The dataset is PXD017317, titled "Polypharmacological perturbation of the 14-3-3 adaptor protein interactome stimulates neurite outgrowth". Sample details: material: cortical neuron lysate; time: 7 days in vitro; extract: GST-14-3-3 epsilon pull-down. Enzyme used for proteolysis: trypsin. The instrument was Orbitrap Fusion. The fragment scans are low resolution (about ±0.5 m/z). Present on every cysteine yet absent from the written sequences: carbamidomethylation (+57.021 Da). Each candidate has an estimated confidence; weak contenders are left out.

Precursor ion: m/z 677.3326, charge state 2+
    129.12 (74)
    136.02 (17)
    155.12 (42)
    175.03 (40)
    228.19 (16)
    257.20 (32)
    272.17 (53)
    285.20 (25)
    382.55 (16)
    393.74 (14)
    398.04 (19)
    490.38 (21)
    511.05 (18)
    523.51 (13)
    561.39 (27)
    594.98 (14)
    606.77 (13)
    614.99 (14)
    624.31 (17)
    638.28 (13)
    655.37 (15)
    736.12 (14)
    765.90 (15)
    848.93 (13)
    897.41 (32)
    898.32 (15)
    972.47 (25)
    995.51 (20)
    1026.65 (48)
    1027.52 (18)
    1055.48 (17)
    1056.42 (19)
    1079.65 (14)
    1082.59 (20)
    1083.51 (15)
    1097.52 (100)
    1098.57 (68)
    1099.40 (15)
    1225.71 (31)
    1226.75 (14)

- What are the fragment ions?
  - 175.03: y2 +GV
- 272.17: y3 +P
- 561.39: y6 +SDS
- 972.47: y10
- 285.20: b2 +RK
- 995.51: b9
- 1082.59: b10 +S
- 129.12: a1
- 257.20: a2
- 1083.51: b10 isotope

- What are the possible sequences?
  RKPPPGCSDSPGV (99%)

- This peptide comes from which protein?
  non-specific serine/threonine protein kinase (Mark4, A0A8I6A623), residues 676 to 688.